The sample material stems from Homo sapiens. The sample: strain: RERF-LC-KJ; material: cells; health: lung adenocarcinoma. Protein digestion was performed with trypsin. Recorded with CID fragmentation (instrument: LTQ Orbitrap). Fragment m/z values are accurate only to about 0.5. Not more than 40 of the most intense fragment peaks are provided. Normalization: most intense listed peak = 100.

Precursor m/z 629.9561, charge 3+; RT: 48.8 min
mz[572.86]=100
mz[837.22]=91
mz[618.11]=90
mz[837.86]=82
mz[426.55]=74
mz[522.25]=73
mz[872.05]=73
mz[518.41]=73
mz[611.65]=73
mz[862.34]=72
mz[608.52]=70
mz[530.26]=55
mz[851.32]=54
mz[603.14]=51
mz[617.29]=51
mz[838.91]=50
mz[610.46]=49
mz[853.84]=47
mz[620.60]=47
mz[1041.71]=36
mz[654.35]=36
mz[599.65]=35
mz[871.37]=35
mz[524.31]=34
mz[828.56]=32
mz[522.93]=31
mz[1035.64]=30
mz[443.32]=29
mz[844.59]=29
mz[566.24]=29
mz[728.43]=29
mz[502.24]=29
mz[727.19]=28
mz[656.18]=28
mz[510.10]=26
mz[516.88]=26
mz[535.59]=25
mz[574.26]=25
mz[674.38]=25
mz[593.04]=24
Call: GRPMVISSGMQSM[Oxidation]DTM[Oxidation]K, probability 55%; alternatively GRPMVISSGM[Oxidation]QSMDTM[Oxidation]K, probability 35%; alternatively GRPMVISSGM[Oxidation]QSM[Oxidation]DTMK, probability 10%
These differ only in where the modification sits.
From protein: N-acetylneuraminate-9-phosphate synthase (NANS, Q9NR45)
Organism: Homo sapiens
Fragment matches for the first candidate: 510.10: y4, 502.24: y8^2+, 574.26: y10^2+, 618.11: y11^2+, 674.38: y12^2+, 837.86: y15^2+, 654.35: b6, 828.56: b8, 443.32: b9^2+, 572.86: b11^2+, 871.37: b16^2+, 727.19: y6-NH3